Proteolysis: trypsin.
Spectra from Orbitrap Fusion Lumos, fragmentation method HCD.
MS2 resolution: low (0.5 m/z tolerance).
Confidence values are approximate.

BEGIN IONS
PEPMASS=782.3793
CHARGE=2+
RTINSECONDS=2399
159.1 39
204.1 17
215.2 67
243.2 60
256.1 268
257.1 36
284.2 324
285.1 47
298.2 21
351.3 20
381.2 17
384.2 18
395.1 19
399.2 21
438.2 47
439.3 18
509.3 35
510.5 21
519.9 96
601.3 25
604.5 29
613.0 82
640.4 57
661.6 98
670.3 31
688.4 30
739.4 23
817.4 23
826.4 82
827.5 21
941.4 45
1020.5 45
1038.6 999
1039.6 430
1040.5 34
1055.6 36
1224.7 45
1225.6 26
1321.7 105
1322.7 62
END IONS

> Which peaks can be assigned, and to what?
W immonium = 159.1, y2 = 204.1, a2 = 215.2, b2 = 243.2, y3 = 351.3, y4 = 438.2, y4 M+1 = 439.3, y5 = 509.3, y10 2+ = 519.9, y11 2+ = 613.0, y6 = 640.4, y12 2+ = 661.6, y7 = 739.4, y8 = 826.4, y8 M+1 = 827.5, y9 = 941.4, y10-H2O = 1020.5, y10 = 1038.6, y10 M+1 = 1039.6, b9 = 1055.6, y11 = 1224.7, y11 M+1 = 1225.6, y12 = 1321.7, y12 M+1 = 1322.7

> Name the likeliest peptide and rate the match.
1. LEPWPDSVMASFGK (confident, 99%)

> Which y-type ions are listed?
y2, y3, y4, y5, y6, y7, y8, y9, y10, y11 and y12.